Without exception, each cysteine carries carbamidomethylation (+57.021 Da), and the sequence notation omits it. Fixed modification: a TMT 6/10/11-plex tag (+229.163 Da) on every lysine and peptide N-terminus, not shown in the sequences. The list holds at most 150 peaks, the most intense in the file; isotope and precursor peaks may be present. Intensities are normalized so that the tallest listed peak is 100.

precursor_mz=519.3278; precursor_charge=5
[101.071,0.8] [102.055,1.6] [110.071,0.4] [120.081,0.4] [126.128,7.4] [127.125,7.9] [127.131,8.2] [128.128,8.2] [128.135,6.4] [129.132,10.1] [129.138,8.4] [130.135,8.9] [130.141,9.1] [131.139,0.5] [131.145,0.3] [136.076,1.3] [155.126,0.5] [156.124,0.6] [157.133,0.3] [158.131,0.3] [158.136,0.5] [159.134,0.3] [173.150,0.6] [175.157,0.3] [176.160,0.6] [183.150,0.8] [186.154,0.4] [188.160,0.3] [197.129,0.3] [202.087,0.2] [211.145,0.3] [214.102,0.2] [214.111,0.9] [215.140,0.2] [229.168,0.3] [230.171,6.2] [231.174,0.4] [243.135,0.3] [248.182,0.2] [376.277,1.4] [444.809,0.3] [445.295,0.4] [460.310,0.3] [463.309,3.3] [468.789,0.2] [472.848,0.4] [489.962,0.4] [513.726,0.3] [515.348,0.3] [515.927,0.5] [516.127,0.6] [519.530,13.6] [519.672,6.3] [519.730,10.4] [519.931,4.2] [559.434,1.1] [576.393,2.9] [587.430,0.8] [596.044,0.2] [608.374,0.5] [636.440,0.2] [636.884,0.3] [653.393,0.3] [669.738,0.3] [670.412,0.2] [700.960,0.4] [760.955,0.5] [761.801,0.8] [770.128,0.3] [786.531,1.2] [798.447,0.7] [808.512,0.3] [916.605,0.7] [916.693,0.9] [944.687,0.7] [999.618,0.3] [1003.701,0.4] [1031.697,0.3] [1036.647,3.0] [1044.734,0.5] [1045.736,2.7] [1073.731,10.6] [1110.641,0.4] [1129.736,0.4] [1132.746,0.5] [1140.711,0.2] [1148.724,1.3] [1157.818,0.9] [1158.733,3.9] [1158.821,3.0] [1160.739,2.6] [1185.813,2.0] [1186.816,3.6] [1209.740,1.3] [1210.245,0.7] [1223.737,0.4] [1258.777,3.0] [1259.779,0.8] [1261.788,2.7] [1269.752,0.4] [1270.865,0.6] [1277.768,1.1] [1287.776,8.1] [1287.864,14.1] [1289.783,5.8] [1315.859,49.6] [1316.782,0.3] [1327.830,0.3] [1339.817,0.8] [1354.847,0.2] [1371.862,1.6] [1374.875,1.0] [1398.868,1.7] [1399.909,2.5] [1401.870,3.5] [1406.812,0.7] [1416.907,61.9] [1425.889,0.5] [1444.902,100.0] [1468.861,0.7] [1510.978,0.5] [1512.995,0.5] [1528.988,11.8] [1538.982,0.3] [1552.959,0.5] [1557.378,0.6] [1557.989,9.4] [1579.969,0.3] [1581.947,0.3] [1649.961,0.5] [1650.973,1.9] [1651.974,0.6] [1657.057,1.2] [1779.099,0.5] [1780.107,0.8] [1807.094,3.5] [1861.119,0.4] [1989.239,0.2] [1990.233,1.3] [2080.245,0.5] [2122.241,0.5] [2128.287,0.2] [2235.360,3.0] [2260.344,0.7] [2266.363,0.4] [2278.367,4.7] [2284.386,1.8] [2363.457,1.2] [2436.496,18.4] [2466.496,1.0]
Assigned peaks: none made
Peptide call: no reliable match
Measured neutral mass: 2591.603 Da

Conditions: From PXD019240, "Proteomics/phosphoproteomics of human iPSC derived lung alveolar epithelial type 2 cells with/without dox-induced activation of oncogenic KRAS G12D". The sample analysed here came from Homo sapiens. Sample conditions: strain: iPSC line with NKX2-1 GFP and SFTPC tdTomato reporters; material: iPSC-derived alveolar epithelial type 2 cells; genotype: doxycycline-inducible KRAS G12D in AAVS1; extract: whole proteome; tmt mix: doxycycline vs vehicle. The peptides result from digestion with trypsin. Spectra from Q Exactive HF-X. The peak lists were processed by MaxQuant, which moves fragments of known charge to their 1+ m/z.